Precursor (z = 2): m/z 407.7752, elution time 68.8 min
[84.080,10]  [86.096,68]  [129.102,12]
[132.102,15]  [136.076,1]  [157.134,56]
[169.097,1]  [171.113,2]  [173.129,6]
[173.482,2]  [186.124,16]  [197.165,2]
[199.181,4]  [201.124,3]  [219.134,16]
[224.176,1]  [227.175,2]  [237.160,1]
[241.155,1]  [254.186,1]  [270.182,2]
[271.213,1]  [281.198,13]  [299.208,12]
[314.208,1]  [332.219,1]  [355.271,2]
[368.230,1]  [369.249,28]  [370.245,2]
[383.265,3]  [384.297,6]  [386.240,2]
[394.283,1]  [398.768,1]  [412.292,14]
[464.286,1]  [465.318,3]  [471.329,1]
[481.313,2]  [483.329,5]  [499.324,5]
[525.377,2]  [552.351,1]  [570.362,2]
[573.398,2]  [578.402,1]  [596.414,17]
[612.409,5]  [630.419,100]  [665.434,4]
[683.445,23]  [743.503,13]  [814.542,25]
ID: ALGKLISI
Chance of being right: 0.95
Modified residues: none
Elemental formula: C38H71N9O10
Calculated mass: 813.5324 Da
Precursor mass error: +4.2 ppm
Explained intensity: 81%
Cleavages seen: 7 of 7
Organism: Homo sapiens
Residues whose order the peaks leave open: none
Peaks accounted for: 84.08 Imm-K-NH3, 86.10 Imm-L/I, 132.10 y1, 157.13 a2, 171.11 int. LG, 186.12 int. GK, 199.18 int. LI-CO, 201.12 y2-H2O, 219.13 y2, 227.18 int. LI, 299.21 int. LGK, 314.21 y3-H2O, 332.22 y3, 355.27 int. KLI, 370.25 b4, 398.77 precursor-H2O^2+, 412.29 int. LGKL, 465.32 b5-H2O, 483.33 b5, 573.40 y5, 578.40 b6-H2O, 596.41 b6, 612.41 y6-H2O, 630.42 y6, 665.43 b7-H2O, 683.45 b7, 743.50 y7, 814.54 precursor

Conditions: Species sampled: Homo sapiens. Recorded for this sample: run type: fraction series; strain: SK-N-MC expressing HLA-A*02:01; material: cells; health: Ewing sarcoma; treatment: untreated; extract: HLA class I peptides (bb7.2 immunoprecipitation); fraction: 6. The workflow contained no protease digestion step. Acquisition instrument: Orbitrap Fusion.